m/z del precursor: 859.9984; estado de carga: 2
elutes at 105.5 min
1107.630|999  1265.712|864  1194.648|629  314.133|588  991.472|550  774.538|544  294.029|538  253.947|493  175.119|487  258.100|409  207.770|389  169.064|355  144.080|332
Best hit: LLQVASPFLEPHLVR (prob. 90%)
Elemental formula: C81H131N21O20
Calculated mass: 1717.9879 Da
Backbone bonds with an ion: 4 of 14
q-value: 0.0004
Taxon: Homo sapiens
Order not fixed by the main ion series: L1-V4, P7-V14
Fragment ions: [(175.12, "y1"), (1107.63, "y9"), (1194.65, "y10"), (1265.71, "y11")]

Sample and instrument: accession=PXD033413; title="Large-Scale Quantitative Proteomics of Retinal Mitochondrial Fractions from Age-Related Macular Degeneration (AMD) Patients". Sample species: Homo sapiens. Experimental condition: material: retinal pigment epithelium, organelle-enriched fraction; clinical group: no AMD (Minnesota Grading System stage 1). Protease for the digest: trypsin. Instrument | Orbitrap Fusion Lumos.